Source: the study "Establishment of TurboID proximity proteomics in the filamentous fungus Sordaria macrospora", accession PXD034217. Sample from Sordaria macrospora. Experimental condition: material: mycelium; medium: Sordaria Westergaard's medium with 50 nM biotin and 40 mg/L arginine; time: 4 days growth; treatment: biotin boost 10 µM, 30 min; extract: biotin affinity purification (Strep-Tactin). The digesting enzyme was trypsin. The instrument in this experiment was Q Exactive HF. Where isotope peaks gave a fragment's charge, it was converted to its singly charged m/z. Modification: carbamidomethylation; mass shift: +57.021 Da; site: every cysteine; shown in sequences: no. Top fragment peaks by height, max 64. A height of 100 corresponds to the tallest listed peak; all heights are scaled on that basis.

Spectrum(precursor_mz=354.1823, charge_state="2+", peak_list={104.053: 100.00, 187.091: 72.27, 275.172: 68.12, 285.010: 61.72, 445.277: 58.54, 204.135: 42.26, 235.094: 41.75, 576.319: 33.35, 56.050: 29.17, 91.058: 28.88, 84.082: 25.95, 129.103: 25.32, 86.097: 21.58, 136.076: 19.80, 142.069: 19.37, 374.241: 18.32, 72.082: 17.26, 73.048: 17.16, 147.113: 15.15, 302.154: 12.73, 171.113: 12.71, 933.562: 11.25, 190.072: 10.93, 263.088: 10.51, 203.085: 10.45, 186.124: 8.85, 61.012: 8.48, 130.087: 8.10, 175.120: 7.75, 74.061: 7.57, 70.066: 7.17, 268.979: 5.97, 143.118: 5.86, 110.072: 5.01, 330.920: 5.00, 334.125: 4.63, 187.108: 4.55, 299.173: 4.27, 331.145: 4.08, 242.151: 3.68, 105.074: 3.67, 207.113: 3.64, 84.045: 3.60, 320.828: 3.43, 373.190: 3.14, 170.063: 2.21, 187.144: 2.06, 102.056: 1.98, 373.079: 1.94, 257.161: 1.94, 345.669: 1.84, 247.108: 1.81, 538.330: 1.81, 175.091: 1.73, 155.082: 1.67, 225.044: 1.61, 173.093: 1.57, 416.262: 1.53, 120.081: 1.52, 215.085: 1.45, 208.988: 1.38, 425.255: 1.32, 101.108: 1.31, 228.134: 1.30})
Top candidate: MMAVAGK
Assignment confidence: 99%
Chemical formula: C29H54N8O8S2 | Theoretical neutral mass: 706.3506 Da | Mass error: -0.8 ppm | Share of listed intensity explained: 59% | Bond coverage: 6 of 6 | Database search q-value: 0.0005 | From protein: Elongation factor 1-alpha (SMACR_03426, A0A8S8ZCE2) | Taxon: Sordaria macrospora | Order not fixed by the main ion series: none
Fragment ions:
| m/z | ion |
|---|---|
| 147.113 | y1 |
| 204.135 | y2 |
| 275.172 | y3 |
| 374.241 | y4 |
| 445.277 | y5 |
| 576.319 | y6 |
| 263.088 | b2 |
| 334.125 | b3 |
| 129.103 | y1-H2O |
| 130.087 | y1-NH3 |
| 186.124 | y2-H2O |
| 187.108 | y2-NH3 |
| 257.161 | y3-H2O |
| 235.094 | a2 |
| 345.669 | p-NH3++ |
| 143.118 | int. AV-CO |
| 171.113 | int. AV |
| 175.091 | int. MA-CO |
| 203.085 | int. MA |
| 228.134 | int. VAG |
| 242.151 | int. AVA |
| 299.173 | int. AVAG |
| 302.154 | int. MAV |
| 373.190 | int. MAVA |
| 72.082 | Imm-V |
| 84.082 | Imm-K-NH3 |
| 101.108 | Imm-K |
| 104.053 | Imm-M |